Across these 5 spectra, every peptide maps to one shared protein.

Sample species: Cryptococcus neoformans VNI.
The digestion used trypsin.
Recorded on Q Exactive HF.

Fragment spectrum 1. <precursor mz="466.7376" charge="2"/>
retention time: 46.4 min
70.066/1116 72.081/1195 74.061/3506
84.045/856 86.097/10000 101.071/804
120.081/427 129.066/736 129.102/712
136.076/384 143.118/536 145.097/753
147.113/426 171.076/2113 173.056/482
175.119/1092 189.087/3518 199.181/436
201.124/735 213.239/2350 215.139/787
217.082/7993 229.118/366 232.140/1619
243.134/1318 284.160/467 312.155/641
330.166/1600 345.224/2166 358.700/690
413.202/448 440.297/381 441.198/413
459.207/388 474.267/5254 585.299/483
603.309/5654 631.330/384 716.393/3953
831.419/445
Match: TDLEEIGR (99%)
Peak labels:
70.066/1116(?) 72.081/1195(?) 74.061/3506(a1)
84.045/856(immonium E-H2O) 86.097/10000(immonium L/I) 101.071/804(?)
120.081/427(?) 129.066/736(?) 129.102/712(?)
136.076/384(?) 143.118/536(?) 145.097/753(?)
147.113/426(?) 171.076/2113(?) 173.056/482(?)
175.119/1092(y1) 189.087/3518(a2) 199.181/436(?)
201.124/735(int DL-CO) 213.239/2350(?) 215.139/787(int LE-CO)
217.082/7993(b2) 229.118/366(int DL) 232.140/1619(y2)
243.134/1318(int LE) 284.160/467(?) 312.155/641(b3-H2O)
330.166/1600(b3) 345.224/2166(y3) 358.700/690(y6 2+)
413.202/448(?) 440.297/381(?) 441.198/413(b4-H2O)
459.207/388(b4) 474.267/5254(y4) 585.299/483(y5-H2O)
603.309/5654(y5) 631.330/384(?) 716.393/3953(y6)
831.419/445(y7)

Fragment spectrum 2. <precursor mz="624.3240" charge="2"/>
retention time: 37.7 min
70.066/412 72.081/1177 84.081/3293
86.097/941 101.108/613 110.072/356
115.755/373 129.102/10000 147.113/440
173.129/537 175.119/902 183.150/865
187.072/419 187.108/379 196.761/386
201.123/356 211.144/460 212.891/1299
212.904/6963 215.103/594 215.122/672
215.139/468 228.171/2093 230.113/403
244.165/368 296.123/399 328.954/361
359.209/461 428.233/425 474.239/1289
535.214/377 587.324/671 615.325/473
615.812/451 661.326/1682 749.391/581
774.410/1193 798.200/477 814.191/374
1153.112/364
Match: KVMDLGSNVER (99%)
Peak labels:
70.066/412(?) 72.081/1177(immonium V) 84.081/3293(immonium K-NH3)
86.097/941(immonium L/I) 101.108/613(a1) 110.072/356(?)
115.755/373(?) 129.102/10000(?) 147.113/440(?)
173.129/537(?) 175.119/902(y1) 183.150/865(?)
187.072/419(?) 187.108/379(?) 196.761/386(?)
201.123/356(?) 211.144/460(b2-NH3) 212.891/1299(?)
212.904/6963(?) 215.103/594(?) 215.122/672(?)
215.139/468(?) 228.171/2093(b2) 230.113/403(?)
244.165/368(?) 296.123/399(?) 328.954/361(?)
359.209/461(b3) 428.233/425(?) 474.239/1289(b4)
535.214/377(?) 587.324/671(b5) 615.325/473(precursor-H2O 2+)
615.812/451(precursor-NH3 2+) 661.326/1682(y6) 749.391/581(?)
774.410/1193(y7) 798.200/477(?) 814.191/374(?)
1153.112/364(?)

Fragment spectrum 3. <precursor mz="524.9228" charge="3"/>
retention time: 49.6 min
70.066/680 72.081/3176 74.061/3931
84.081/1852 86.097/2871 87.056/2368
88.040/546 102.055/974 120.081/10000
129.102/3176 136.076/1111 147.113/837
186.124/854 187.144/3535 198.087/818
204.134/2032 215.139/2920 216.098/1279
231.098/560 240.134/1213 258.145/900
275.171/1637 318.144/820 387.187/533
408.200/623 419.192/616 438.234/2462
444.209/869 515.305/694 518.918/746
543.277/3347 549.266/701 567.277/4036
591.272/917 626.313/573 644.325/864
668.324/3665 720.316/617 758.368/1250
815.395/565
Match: KEEGVTNFTEYAGK (99%)
Peak labels:
70.066/680(?) 72.081/3176(immonium V) 74.061/3931(y1 2+)
84.081/1852(immonium K-NH3) 86.097/2871(?) 87.056/2368(immonium N)
88.040/546(?) 102.055/974(immonium E) 120.081/10000(immonium F)
129.102/3176(y1-H2O) 136.076/1111(immonium Y) 147.113/837(y1)
186.124/854(y2-H2O) 187.144/3535(?) 198.087/818(int TN-H2O)
204.134/2032(y2) 215.139/2920(?) 216.098/1279(int TN)
231.098/560(int TE) 240.134/1213(b2-H2O) 258.145/900(b2)
275.171/1637(y3) 318.144/820(?) 387.187/533(b3)
408.200/623(y7 2+) 419.192/616(?) 438.234/2462(y4)
444.209/869(b4) 515.305/694(?) 518.918/746(precursor-H2O 3+)
543.277/3347(b5) 549.266/701(y5-H2O) 567.277/4036(y5)
591.272/917(?) 626.313/573(b6-H2O) 644.325/864(b6)
668.324/3665(y6) 720.316/617(?) 758.368/1250(b7)
815.395/565(y7)

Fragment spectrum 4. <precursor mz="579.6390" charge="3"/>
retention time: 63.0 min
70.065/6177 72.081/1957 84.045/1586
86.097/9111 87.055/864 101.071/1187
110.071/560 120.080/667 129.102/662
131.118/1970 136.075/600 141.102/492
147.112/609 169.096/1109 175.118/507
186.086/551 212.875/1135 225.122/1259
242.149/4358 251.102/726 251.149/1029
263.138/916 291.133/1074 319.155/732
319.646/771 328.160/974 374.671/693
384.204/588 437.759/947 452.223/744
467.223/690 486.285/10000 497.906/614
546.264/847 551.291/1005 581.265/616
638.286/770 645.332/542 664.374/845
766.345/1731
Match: HLSENGQPPLLVYNR (99%)
Peak labels:
70.065/6177(immonium P) 72.081/1957(immonium V) 84.045/1586(immonium E-H2O)
86.097/9111(immonium L/I) 87.055/864(immonium N) 101.071/1187(immonium Q)
110.071/560(immonium H) 120.080/667(?) 129.102/662(?)
131.118/1970(?) 136.075/600(immonium Y) 141.102/492(?)
147.112/609(?) 169.096/1109(?) 175.118/507(y1)
186.086/551(int GQ) 212.875/1135(?) 225.122/1259(?)
242.149/4358(?) 251.102/726(?) 251.149/1029(b2)
263.138/916(int VY) 291.133/1074(b5 2+) 319.155/732(?)
319.646/771(b6 2+) 328.160/974(?) 374.671/693(b7-H2O 2+)
384.204/588(?) 437.759/947(y7 2+) 452.223/744(y3)
467.223/690(b4) 486.285/10000(y8 2+) 497.906/614(?)
546.264/847(?) 551.291/1005(y4) 581.265/616(b5)
638.286/770(b6) 645.332/542(?) 664.374/845(y5)
766.345/1731(b7)

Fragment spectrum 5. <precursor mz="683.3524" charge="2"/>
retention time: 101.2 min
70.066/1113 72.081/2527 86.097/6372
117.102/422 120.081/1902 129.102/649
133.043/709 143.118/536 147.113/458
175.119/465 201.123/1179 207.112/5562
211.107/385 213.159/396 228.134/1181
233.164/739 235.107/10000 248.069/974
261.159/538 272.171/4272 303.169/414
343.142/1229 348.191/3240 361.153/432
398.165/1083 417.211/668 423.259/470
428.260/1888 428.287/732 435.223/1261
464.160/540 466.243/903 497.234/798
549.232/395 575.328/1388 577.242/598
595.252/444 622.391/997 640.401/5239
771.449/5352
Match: SFLSC(cam)PVFGVPR (99%)
Peak labels:
70.066/1113(immonium P) 72.081/2527(immonium V) 86.097/6372(immonium L/I)
117.102/422(?) 120.081/1902(immonium F) 129.102/649(?)
133.043/709(immonium C(cam)) 143.118/536(?) 147.113/458(?)
175.119/465(y1) 201.123/1179(int LS) 207.112/5562(a2)
211.107/385(?) 213.159/396(?) 228.134/1181(?)
233.164/739(int FL-CO) 235.107/10000(b2) 248.069/974(int SC(cam))
261.159/538(int FL) 272.171/4272(y2) 303.169/414(?)
343.142/1229(int LSC(cam)-H2O) 348.191/3240(b3) 361.153/432(int LSC(cam))
398.165/1083(?) 417.211/668(b4-H2O) 423.259/470(?)
428.260/1888(y4) 428.287/732(?) 435.223/1261(b4)
464.160/540(?) 466.243/903(y8 2+) 497.234/798(?)
549.232/395(?) 575.328/1388(y5) 577.242/598(b5-H2O)
595.252/444(b5) 622.391/997(?) 640.401/5239(?)
771.449/5352(y7)

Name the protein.
6-phosphogluconate dehydrogenase NADP-binding domain-containing protein (CNAG_01492, J9VTW1).

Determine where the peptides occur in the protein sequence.
HLSENGQPPLLVYNR (73-87), KEEGVTNFTEYAGK (88-101), TDLEEIGR (113-120), SFLSCPVFGVPR (192-203), KVMDLGSNVER (235-245).

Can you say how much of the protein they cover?
Together they cover 60 out of 385 residues (16%).